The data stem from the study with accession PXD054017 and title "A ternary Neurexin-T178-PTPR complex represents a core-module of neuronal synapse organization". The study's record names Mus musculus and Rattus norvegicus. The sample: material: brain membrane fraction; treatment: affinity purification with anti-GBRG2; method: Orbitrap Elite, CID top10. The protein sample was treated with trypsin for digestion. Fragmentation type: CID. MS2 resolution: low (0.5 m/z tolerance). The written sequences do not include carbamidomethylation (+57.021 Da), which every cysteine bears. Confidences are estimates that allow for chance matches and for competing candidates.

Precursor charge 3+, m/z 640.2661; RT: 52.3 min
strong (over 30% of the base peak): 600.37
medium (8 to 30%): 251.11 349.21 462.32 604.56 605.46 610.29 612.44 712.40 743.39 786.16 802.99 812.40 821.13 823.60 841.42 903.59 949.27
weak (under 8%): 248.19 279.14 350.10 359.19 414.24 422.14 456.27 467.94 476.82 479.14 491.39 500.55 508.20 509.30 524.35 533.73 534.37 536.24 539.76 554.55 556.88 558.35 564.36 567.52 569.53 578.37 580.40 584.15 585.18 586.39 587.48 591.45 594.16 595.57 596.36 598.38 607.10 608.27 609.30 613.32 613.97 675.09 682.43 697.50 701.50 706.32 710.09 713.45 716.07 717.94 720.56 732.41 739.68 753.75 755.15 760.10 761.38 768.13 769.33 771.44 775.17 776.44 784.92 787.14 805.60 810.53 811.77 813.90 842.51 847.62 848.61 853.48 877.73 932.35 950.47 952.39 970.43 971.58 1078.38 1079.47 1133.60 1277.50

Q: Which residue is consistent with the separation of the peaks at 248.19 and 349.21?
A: Between the peaks lies a gap of 101.02, matching threonine (T), for which the residue mass is 101.05.

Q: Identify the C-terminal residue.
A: It is lysine (K).

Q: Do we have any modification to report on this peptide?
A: No, nothing to report.

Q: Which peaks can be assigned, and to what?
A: 248.19 y2 | 251.11 a2 | 279.14 b2 | 349.21 y3 | 350.10 y3 iso1 | 462.32 y4 | 508.20 b4 | 604.56 b9^2+ | 706.32 y11^2+ | 712.40 y6 | 713.45 y6 iso1 | 786.16 b6 | 787.14 b6 iso1 | 821.13 y13^2+ | 841.42 y7 | 842.51 y7 iso1 | 949.27 b7 | 970.43 y8 | 971.58 y8 iso1 | 1078.38 b8 | 1079.47 b8 iso1 | 1133.60 y9

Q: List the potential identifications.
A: DYNDDYYEESYLTTK (confidence 0.99)

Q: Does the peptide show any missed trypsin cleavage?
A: None present.

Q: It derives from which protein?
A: Emerin (Emd, O08579, Mus musculus), residues 90 to 104.

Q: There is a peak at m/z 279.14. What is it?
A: Ion: b2. m/z: 279.14. Corresponds to the first 2 residues (DY), charge 1+.